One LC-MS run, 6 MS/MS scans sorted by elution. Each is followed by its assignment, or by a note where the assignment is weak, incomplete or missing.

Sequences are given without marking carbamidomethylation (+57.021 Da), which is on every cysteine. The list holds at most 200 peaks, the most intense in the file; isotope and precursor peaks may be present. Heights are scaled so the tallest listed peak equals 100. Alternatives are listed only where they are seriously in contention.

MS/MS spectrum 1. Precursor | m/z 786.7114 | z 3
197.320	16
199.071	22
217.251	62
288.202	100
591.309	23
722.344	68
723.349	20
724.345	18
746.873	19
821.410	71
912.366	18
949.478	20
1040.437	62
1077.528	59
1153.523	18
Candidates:
#1 DTAMIHGGEQLQGAQVMSTDLR	highly likely
Measured neutral mass: 2357.112 Da
Marked peaks:
ion	m/z
b2-H2O	199.07
y2	288.20
y5	591.31
y6	722.34
y6 isotope	723.35
y7	821.41
y8	949.48
b10	1040.44
y10	1077.53
b11	1153.52

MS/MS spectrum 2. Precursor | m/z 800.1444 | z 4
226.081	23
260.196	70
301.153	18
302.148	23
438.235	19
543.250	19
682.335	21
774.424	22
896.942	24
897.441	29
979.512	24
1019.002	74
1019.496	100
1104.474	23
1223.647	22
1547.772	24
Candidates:
#1 QDVIYNELWPFGTSALGNRPQESYGDLK	about even
Measured neutral mass: 3196.548 Da
Marked peaks:
ion	m/z
b2-H2O	226.08
y2	260.20
int(PFG)	302.15
b4-H2O	438.24
int(NELW)	543.25
y6	682.34
y17^2	896.94
y17^2 isotope	897.44
y19^2	1019.00
y19^2 isotope	1019.50
y14	1547.77

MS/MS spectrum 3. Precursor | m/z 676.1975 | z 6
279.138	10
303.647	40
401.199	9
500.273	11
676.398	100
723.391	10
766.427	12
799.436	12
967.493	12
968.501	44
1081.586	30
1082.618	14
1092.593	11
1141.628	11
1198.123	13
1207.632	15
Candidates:
#1 TLTGELVASSLAQGDTILIENHVGTPVKDDGKDYLIIR	about even
Measured neutral mass: 4051.141 Da
Marked peaks:
ion	m/z
y13^2	766.43
y9	1092.59
y20^2	1141.63
y10	1207.63

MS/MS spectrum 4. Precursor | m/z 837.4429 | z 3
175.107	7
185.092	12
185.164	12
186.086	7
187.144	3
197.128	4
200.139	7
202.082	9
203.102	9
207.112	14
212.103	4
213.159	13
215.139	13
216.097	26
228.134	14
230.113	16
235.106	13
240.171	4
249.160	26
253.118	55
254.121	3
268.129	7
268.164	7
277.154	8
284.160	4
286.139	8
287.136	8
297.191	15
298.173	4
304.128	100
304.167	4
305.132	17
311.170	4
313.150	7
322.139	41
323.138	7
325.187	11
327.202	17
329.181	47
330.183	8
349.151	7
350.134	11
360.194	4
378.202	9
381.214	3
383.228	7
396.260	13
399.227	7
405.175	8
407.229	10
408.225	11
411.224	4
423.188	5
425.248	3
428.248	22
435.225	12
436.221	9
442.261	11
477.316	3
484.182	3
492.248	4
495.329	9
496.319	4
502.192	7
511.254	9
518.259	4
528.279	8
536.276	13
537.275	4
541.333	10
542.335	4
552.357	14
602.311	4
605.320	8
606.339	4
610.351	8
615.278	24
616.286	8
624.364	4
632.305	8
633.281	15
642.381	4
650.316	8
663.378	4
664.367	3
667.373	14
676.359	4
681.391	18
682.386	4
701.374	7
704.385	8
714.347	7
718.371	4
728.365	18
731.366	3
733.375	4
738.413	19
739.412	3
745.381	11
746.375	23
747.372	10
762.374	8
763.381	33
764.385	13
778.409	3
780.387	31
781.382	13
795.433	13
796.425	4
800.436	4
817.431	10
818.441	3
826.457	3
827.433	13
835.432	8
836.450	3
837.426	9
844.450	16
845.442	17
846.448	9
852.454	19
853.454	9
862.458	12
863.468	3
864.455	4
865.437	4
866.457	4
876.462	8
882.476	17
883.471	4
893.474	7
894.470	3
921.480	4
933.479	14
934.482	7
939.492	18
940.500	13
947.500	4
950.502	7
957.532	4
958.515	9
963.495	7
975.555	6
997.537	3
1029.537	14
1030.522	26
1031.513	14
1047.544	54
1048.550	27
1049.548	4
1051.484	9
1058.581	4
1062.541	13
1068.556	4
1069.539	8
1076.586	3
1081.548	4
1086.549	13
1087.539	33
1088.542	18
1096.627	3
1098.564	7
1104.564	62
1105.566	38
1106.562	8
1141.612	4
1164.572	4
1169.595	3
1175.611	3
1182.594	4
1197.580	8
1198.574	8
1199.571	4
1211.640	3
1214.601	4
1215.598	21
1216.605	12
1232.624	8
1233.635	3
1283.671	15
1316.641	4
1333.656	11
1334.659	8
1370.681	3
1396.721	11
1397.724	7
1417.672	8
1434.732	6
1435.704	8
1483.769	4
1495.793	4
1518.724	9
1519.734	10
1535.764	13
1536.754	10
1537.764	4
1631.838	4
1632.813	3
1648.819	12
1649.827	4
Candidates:
#1 GTYITNLVLTTTQGPGIKVDANSF	almost certain
Measured neutral mass: 2509.307 Da
Marked peaks:
ion	m/z
int(TT-CO)	175.11
int(TT-H2O)	185.09
int(LV-CO)	185.16
int(QG)	186.09
int(IT-CO)	187.14
int(IT-H2O)	197.13
int(NL-CO)	200.14
int(NS)	202.08
int(TT)	203.10
int(GPG)	212.10
int(LV)	213.16
int(IT)	215.14
int(TN)	216.10
int(NL)	228.13
int(TQ)	230.11
y2-H2O	235.11
int(YI-CO)	249.16
y2	253.12
y2 isotope	254.12
int(PGI)	268.16
int(YI)	277.15
int(VDA)	286.14
int(TQG)	287.14
b3-H2O	304.13
b3-H2O isotope	305.13
int(ITN-H2O)	311.17
b3	322.14
int(GPGI)	325.19
int(NLV)	327.20
int(ITN)	329.18
int(ITN) isotope	330.18
y3-H2O	349.15
y3-NH3	350.13
int(TYI-H2O)	360.19
int(TYI)	378.20
int(PGIK)	396.26
a4	407.23
int(TNLV)	428.25
b4	435.23
int(YITN)	492.25
int(PGIKV)	495.33
b5-H2O	518.26
b5	536.28
b5 isotope	537.28
int(PGIKVD)	610.35
b6-H2O	632.31
b6-NH3	633.28
b6	650.32
b7-H2O	745.38
b7-NH3	746.38
b7-NH3 isotope	747.37
y7-H2O	762.37
y7	780.39
b8-H2O	844.45
b8-NH3	845.44
b8-NH3 isotope	846.45
b8	862.46
b8 isotope	863.47
y8	893.47
y8 isotope	894.47
y9	950.50
b9-H2O	957.53
b9-NH3	958.52
b9	975.56
y10-H2O	1029.54
y10-NH3	1030.52
y10	1047.54
y10 isotope	1048.55
y10 2nd isotope	1049.55
b10-H2O	1058.58
b10	1076.59
y11-H2O	1086.55
y11-NH3	1087.54
y11-NH3 isotope	1088.54
y11	1104.56
y11 isotope	1105.57
y11 2nd isotope	1106.56
y12-H2O	1214.60
y12-NH3	1215.60
y12-NH3 isotope	1216.61
y12	1232.62
y12 isotope	1233.64
y13-NH3	1316.64
y14	1434.73
y15-NH3	1518.72
y15-NH3 isotope	1519.73
y15	1535.76
y16-NH3	1631.84

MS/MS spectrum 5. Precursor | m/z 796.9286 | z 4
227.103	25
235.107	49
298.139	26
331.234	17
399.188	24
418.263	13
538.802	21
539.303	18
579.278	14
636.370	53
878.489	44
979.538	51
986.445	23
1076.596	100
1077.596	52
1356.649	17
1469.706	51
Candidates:
#1 DFKDTLHEEQLIKIPEATPTELFASLAK	highly likely
Measured neutral mass: 3183.685 Da
Marked peaks:
ion	m/z
int(PE)	227.10
a2	235.11
int(PEA)	298.14
y3	331.23
int(PEAT)	399.19
y4	418.26
y10^2	538.80
y10^2 isotope	539.30
y6	636.37
y8	878.49
y9	979.54
b8	986.45
y10	1076.60
y10 isotope	1077.60
b11	1356.65
b12	1469.71

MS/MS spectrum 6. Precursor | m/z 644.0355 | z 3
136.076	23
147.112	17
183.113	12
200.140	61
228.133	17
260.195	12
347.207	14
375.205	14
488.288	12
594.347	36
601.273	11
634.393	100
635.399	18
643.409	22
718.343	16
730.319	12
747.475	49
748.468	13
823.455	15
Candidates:
#1 NLIEKIDDEIIGGFIIK	highly likely
Measured neutral mass: 1929.085 Da
Marked peaks:
ion	m/z
y1	147.11
a2	200.14
b2	228.13
y2	260.20
int(IGGF)	375.21
y6	634.39
y6 isotope	635.40
y7	747.48

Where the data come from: The sample comes from Streptococcus mutans serotype C. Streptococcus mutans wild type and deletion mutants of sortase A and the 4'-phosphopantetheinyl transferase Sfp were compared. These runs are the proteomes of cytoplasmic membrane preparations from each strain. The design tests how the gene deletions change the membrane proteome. Experimental condition: material: cytoplasmic membrane; medium: Terleckyj defined medium; genotype: sfp deletion. The digest was prepared with trypsin. Mass spectrometer: Q Exactive HF.